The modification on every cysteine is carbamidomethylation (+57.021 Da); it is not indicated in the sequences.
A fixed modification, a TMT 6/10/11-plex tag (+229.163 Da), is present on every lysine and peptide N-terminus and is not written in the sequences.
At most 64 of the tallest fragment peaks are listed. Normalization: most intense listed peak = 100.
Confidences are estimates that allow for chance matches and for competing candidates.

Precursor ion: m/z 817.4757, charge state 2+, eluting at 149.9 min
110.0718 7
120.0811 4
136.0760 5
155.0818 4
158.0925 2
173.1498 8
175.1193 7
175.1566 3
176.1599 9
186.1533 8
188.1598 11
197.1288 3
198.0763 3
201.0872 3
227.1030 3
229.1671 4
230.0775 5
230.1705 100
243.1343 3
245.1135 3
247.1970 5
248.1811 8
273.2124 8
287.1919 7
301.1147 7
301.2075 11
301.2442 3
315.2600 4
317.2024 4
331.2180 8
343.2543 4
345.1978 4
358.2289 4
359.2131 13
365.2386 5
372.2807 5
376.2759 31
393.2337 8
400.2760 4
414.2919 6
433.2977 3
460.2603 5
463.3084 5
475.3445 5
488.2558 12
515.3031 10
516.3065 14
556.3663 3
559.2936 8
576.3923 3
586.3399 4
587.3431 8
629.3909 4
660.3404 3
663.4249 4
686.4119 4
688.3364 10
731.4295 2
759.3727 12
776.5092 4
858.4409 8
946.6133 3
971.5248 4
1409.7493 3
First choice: EEAEAVLSTVK
Match probability: 0.99
Modifications: only the fixed ones | Chemical formula: C66[13C]8H126N14[15N]2O24 | Share of listed intensity explained: 48% | Stretches of unproven order: none
Peak annotations:
- 230.1705: intact tag
- 331.2180: a1
- 359.2131: b1
- 376.2759: y1
- 460.2603: a2
- 475.3445: y2
- 488.2558: b2
- 559.2936: b3
- 576.3923: y3
- 660.3404: a4
- 663.4249: y4
- 688.3364: b4
- 759.3727: b5
- 776.5092: y5
- 858.4409: b6
- 946.6133: y7
- 971.5248: b7

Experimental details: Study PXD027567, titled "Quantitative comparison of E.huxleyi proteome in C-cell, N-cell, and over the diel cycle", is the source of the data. Sample species: Emiliania huxleyi. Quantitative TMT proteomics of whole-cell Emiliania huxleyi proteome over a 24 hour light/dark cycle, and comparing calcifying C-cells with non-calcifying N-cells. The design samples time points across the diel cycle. Proteins were proteolysed with trypsin. These are HCD spectra acquired on Q Exactive HF.